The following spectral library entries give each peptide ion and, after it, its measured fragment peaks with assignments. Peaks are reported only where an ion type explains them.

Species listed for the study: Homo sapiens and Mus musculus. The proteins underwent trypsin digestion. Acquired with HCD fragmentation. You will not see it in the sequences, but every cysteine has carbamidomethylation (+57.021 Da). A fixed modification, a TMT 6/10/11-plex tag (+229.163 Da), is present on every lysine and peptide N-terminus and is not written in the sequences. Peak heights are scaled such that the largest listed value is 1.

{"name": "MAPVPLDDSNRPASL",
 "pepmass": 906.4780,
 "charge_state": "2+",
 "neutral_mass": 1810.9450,
 "peak_list": [[169.097, 0.10, "internal-AP"], [230.169, 1.00, "intact tag"], [326.170, 0.12, "internal-PLD"], [333.215, 0.33, "a1+"], [361.210, 0.84, "b1+"], [387.226, 0.12, "y4+"], [404.252, 0.29, "a2+"], [432.247, 0.67, "b2+"], [529.302, 0.12, "b3+"], [600.373, 0.19, "a4+"], [628.370, 0.42, "b4+"], [744.396, 0.45, "y7+"], [859.424, 0.27, "y8+"], [953.530, 0.07, "b7+"], [974.438, 0.06, "y9+"], [1068.560, 0.06, "b8+"], [1069.542, 0.07, "y10-H2O+"], [1184.579, 0.18, "y11+"], [1269.624, 0.07, "b10+"], [1380.702, 0.16, "y13+"], [1451.761, 0.07, "y14+"]]}
Conf.: very strong, 99%

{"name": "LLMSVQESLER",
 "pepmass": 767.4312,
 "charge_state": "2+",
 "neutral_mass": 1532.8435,
 "peak_list": [[158.092, 0.03, "y1-NH3+"], [175.118, 0.47, "y1+"], [230.169, 1.00, "intact tag"], [258.107, 0.07, "internal-QE"], [287.134, 0.10, "y2-NH3+"], [304.159, 0.11, "y2+"], [315.258, 0.31, "a1+"], [343.254, 0.62, "b1+"], [417.241, 0.05, "y3+"], [428.339, 0.05, "a2+"], [456.337, 0.33, "b2+"], [504.277, 0.25, "y4+"], [587.377, 0.23, "b3+"], [656.394, 0.06, "b4-H2O+"], [674.411, 0.30, "b4+"], [755.468, 0.08, "b5-H2O+"], [758.425, 0.14, "precursor-H2O++"], [761.384, 0.09, "y6+"], [773.477, 0.21, "b5+"], [901.544, 0.13, "b6+"], [947.479, 0.17, "y8+"], [1030.582, 0.14, "b7+"], [1078.516, 0.32, "y9+"], [1117.613, 0.14, "b8+"], [1191.600, 0.43, "y10+"]]}
Conf.: very strong, 99%

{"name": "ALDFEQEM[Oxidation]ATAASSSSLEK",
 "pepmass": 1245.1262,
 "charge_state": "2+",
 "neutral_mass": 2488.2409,
 "peak_list": [[230.170, 0.82, "intact tag"], [273.213, 0.16, "a1+"], [301.207, 0.43, "b1+"], [376.276, 0.49, "y1+"], [414.291, 0.20, "b2+"], [505.317, 0.23, "y2+"], [529.318, 1.00, "b3+"], [618.399, 0.13, "y3+"], [648.388, 0.11, "a4+"], [676.387, 0.29, "b4+"], [705.429, 0.14, "y4+"], [777.430, 0.15, "a5+"], [792.466, 0.17, "y5+"], [805.427, 0.41, "b5+"], [879.500, 0.21, "y6+"], [933.488, 0.34, "b6+"], [966.531, 0.29, "y7+"], [1034.528, 0.27, "a7+"], [1037.564, 0.27, "y8+"], [1062.534, 0.31, "b7+"], [1108.595, 0.33, "y9+"], [1145.572, 0.10, "b8-CH4SO+"], [1213.120, 0.81, "precursor-CH4SO++"], [1216.603, 0.12, "b9-CH4SO+"], [1280.682, 0.20, "y11+"]]}
Conf.: very strong, 99%

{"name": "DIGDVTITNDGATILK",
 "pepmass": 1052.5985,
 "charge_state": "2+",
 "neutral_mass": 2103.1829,
 "peak_list": [[230.169, 0.91, "intact tag"], [345.196, 0.73, "b1+"], [376.275, 1.00, "y1+"], [430.285, 0.15, "a2+"], [458.280, 0.12, "b2+"], [489.358, 0.59, "y2+"], [602.447, 0.15, "y3+"], [630.328, 0.94, "b4+"], [703.491, 0.19, "y4+"], [729.394, 0.26, "b5+"], [830.442, 0.37, "b6+"], [831.549, 0.25, "y6+"], [943.526, 0.17, "b7+"], [1044.093, 0.11, "precursor-NH3++"], [1044.586, 0.17, "precursor-NH3++ iso1"], [1161.661, 0.15, "y9+"], [1162.661, 0.16, "y9+ iso1"], [1273.640, 0.09, "b10+"]]}
Conf.: very strong, 99%

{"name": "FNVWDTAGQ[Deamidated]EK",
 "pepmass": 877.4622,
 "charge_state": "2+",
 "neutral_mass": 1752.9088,
 "peak_list": [[159.091, 0.04, "Imm-W"], [230.170, 1.00, "intact tag"], [349.243, 0.13, "a1+"], [376.275, 0.34, "y1+"], [377.237, 0.21, "b1+"], [463.287, 0.07, "a2+"], [491.280, 0.47, "b2+"], [505.316, 0.18, "y2+"], [562.354, 0.25, "a3+"], [590.352, 0.23, "b3+"], [691.378, 0.16, "y4+"], [762.416, 0.11, "y5+"], [776.426, 0.13, "b4+"], [863.461, 0.27, "y6+"], [868.459, 0.07, "precursor-H2O++"], [868.949, 0.09, "precursor-NH3++"], [891.452, 0.33, "b5+"], [978.487, 0.12, "y7+"], [992.492, 0.07, "b6+"], [1063.542, 0.05, "b7+"], [1120.562, 0.09, "b8+"], [1164.568, 0.18, "y8+"], [1249.599, 0.07, "b9+"], [1263.650, 0.04, "y9+"], [1377.684, 0.09, "y10+"], [1378.653, 0.07, "b10+"]]}
Conf.: very strong, 99%